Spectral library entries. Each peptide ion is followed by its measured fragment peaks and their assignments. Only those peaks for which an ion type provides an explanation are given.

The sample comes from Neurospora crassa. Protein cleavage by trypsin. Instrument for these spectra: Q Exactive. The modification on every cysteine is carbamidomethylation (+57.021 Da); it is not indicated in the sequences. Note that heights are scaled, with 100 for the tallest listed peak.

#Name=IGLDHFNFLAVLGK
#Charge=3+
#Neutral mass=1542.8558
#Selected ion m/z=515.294
#m/e,Abund,annotation
110.072,49,immonium H
120.081,94,immonium F
129.102,57,y1-H2O
130.086,28,y1-NH3
143.118,26,a2
147.113,39,y1
171.113,29,b2
186.123,27,y2-H2O
187.107,11,y2-NH3
204.134,100,y2
225.099,10,internal DH-CO
233.165,10,internal FL-CO
253.092,16,internal DH
261.159,5,internal FL
262.119,6,internal FN
284.196,8,b3
285.134,7,internal HF
317.218,83,y3
332.196,5,internal FLA
366.176,6,internal LDH
375.204,6,internal NFL
416.285,21,y4
423.198,14,internal GLDH
446.239,7,internal NFLA
487.324,38,y5
573.326,12,y10²⁺
600.409,11,y6
683.342,5,b6
715.888,6,y13²⁺
716.390,7,y13²⁺ isotope
747.468,6,y7
797.396,11,b7
861.519,8,y8
944.462,23,b8
1008.583,9,y9
Confidence: near certain

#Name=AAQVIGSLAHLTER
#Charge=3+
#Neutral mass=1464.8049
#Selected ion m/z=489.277
#m/e,Abund,annotation
101.071,60,immonium Q
110.072,39,immonium H
115.087,41,a2
143.082,24,b2
158.092,15,y1-NH3
175.119,100,y1
240.134,15,internal IGS-H2O
258.144,16,internal IGS
271.140,25,b3
328.179,21,y5²⁺
405.210,19,y3
492.266,20,y9²⁺
518.293,32,y4
548.808,12,y10²⁺
655.347,31,y5
726.382,29,y6
983.525,31,y9
Confidence: near certain

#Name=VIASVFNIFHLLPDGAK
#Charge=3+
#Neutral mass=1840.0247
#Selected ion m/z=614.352
#m/e,Abund,annotation
110.072,15,immonium H
120.081,47,immonium F
129.102,29,y1-H2O
130.086,14,y1-NH3
147.113,23,y1
157.133,10,internal IA-CO
159.076,6,internal AS
159.113,7,internal SV-CO
185.130,12,internal IA
185.165,100,a2
187.107,6,internal SV
200.139,7,y2-H2O
201.123,7,y2-NH3
213.160,34,b2
218.150,14,y2
219.149,4,internal VF-CO
228.134,5,internal NI
247.144,5,internal VF
251.149,4,internal HL
258.145,6,y3-NH3
262.118,16,internal FN
270.108,4,internal PDG
275.171,25,y3
284.196,5,b3
285.134,7,internal FH
341.143,7,internal PDGA
375.202,5,internal FNI
390.196,5,y4
398.219,10,internal IFH
469.239,6,y5-H2O
487.251,47,y5
511.301,5,internal IFHL
600.337,14,y6
686.367,4,y12²⁺
713.422,12,y7
850.479,13,y8
997.540,17,y9
1110.611,5,y10
Confidence: near certain